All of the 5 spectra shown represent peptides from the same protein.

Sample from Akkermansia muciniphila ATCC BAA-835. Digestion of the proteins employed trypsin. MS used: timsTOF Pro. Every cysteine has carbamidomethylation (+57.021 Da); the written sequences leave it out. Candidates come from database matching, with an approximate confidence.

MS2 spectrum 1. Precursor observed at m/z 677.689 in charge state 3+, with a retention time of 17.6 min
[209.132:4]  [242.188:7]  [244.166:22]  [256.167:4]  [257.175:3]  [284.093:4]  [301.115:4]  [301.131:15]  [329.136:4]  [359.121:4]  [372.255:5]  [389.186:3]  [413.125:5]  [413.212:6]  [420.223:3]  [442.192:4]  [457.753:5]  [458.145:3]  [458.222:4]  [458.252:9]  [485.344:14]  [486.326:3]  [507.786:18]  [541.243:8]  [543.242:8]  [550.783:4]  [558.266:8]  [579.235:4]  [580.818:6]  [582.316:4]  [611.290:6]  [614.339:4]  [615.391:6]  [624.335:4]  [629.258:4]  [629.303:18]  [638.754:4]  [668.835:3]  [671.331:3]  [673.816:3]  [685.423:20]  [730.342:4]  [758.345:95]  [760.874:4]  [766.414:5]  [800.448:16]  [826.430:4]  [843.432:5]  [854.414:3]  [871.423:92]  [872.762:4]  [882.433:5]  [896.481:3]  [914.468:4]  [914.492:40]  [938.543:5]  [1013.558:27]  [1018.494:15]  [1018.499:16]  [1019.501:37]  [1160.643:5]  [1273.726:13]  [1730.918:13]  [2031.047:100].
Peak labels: 244.166 (y2) | 372.255 (y3) | 485.344 (y4) | 685.423 (y6) | 800.448 (y7) | 914.492 (y8) | 457.753 (y8++) | 1013.558 (y9) | 1160.643 (y10) | 580.818 (y10++) | 1273.726 (y11) | 1730.918 (y16) | 301.131 (b2) | 558.266 (b5) | 629.303 (b6) | 758.345 (b7) | 871.423 (b8) | 1018.499 (b9) | 673.816 (b12++) | 896.481 (y8-H2O) | 611.290 (b6-H2O) | 843.432 (a8) | 2031.047 (parent) | 242.188 (internal LK) | 301.115 (internal NDA)
Putative peptide: HYGVTAELFVNDAELKPK (confident, 99%)

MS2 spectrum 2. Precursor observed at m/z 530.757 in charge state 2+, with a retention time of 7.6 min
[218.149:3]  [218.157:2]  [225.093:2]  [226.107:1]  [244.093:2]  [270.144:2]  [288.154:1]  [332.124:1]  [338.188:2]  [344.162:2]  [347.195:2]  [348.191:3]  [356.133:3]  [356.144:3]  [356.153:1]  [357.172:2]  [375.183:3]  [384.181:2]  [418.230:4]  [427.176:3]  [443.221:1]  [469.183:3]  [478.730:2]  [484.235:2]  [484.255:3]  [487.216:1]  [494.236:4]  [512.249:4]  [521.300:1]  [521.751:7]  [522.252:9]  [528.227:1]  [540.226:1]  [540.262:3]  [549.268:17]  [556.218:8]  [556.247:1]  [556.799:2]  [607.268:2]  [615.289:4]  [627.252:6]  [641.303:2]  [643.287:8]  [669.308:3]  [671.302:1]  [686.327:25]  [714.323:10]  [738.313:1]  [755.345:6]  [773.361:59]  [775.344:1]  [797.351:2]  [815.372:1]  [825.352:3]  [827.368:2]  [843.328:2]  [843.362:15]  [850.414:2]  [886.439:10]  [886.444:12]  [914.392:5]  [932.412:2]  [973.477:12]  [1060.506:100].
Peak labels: 218.149 (y2) | 347.195 (y3) | 418.230 (y4) | 549.268 (y5) | 686.327 (y6) | 773.361 (y7) | 886.444 (y8) | 973.477 (y9) | 288.154 (b3) | 375.183 (b4) | 512.249 (b5) | 643.287 (b6) | 714.323 (b7) | 843.362 (b8) | 914.392 (b9) | 669.308 (y6-NH3) | 755.345 (y7-H2O) | 478.730 (y9-NH3++) | 270.144 (b3-H2O) | 357.172 (b4-H2O) | 494.236 (b5-H2O) | 825.352 (b8-H2O) | 615.289 (a6) | 815.372 (a8) | 521.751 (parent-H2O++) | 522.252 (parent-NH3++) | 1060.506 (parent) | 427.176 (internal SHMA) | 469.183 (internal HMAE)
Putative peptide: SSISHMAEAK (confident, 99%)

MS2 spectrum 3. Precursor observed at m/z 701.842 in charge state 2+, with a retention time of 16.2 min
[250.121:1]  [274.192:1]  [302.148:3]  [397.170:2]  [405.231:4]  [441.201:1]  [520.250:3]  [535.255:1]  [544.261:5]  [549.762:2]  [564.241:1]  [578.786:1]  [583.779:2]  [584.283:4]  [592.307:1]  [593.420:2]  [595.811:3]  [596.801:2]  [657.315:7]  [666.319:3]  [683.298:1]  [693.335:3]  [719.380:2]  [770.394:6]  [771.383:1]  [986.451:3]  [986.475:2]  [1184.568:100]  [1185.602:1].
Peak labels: 274.192 (y2) | 405.231 (y3) | 520.250 (y4) | 657.315 (y5) | 770.394 (y6) | 986.475 (y8) | 544.261 (y9++) | 1184.568 (y10) | 666.319 (y11++) | 535.255 (y9-H2O++) | 583.779 (y10-H2O++) | 584.283 (y10-NH3++) | 693.335 (parent-NH3++)
Putative peptide: AFPTSELHDMVR (confident, 99%)

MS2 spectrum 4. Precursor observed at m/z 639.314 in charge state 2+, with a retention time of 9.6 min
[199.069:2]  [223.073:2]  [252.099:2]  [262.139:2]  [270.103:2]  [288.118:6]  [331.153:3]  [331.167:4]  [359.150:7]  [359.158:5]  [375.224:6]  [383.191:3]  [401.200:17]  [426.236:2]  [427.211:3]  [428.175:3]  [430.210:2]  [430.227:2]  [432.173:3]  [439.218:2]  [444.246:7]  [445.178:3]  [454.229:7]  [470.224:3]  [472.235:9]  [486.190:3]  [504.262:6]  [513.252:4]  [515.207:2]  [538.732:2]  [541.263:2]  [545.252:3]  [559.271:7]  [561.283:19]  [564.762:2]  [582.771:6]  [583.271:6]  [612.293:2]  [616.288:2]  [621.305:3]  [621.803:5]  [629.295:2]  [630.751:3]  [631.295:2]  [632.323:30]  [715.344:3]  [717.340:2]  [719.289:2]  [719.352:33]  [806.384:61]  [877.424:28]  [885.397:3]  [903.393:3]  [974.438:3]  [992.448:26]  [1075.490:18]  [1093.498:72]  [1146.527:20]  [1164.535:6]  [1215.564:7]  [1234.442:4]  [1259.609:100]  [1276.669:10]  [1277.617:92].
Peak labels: 262.139 (y2) | 375.224 (y3) | 504.262 (y4) | 561.283 (y5) | 632.323 (y6) | 719.352 (y7) | 806.384 (y8) | 877.424 (y9) | 439.218 (y9++) | 992.448 (y10) | 1093.498 (y11) | 1164.535 (y12) | 582.771 (y12++) | 401.200 (b4) | 472.235 (b5) | 559.271 (b6) | 717.340 (b8) | 903.393 (b10) | 430.210 (y9-H2O++) | 974.438 (y10-H2O) | 1075.490 (y11-H2O) | 538.732 (y11-NH3++) | 1146.527 (y12-H2O) | 383.191 (b4-H2O) | 454.229 (b5-H2O) | 541.263 (b6-H2O) | 885.397 (b10-H2O) | 444.246 (a5) | 1277.617 (parent) | 288.118 (internal ATD) | 583.271 (y12++ isotope)
Putative peptide: LATDASSAGEIDK (confident, 99%)

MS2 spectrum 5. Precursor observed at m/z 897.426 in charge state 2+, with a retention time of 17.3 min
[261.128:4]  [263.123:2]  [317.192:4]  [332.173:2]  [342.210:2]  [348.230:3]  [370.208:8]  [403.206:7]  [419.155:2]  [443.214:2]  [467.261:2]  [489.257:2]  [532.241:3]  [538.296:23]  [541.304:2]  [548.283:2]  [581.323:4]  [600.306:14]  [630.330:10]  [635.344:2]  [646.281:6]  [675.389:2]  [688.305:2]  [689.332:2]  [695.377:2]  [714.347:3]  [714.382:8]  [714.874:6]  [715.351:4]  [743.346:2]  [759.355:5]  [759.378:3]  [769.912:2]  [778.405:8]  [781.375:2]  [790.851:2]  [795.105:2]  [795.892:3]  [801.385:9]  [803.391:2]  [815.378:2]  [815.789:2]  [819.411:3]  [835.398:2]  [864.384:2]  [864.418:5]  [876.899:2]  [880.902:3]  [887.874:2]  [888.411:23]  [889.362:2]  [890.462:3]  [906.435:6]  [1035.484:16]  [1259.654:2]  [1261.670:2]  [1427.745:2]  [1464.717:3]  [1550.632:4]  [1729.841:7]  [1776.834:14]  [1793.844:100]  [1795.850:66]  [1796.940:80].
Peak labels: 317.192 (y3) | 600.306 (y6) | 714.347 (y7) | 801.385 (y8) | 888.411 (y9) | 1035.484 (y10) | 261.128 (b2) | 403.206 (b4) | 532.241 (b5) | 646.281 (b6) | 759.378 (b7) | 906.435 (b8) | 1793.844 (parent)
Putative peptide: LM(+15.99)AAENLFSSNPADAAR (confident, 99%)

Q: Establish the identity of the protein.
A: Tetratricopeptide TPR_2 repeat protein (Amuc_1240, B2URI0).

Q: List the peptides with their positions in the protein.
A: LATDASSAGEIDK (118-130), AFPTSELHDMVR (369-380), LMAAENLFSSNPADAAR (381-397), SSISHMAEAK (544-553), HYGVTAELFVNDAELKPK (734-751).

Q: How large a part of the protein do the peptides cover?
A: Coverage = 70/795 residues = 9%.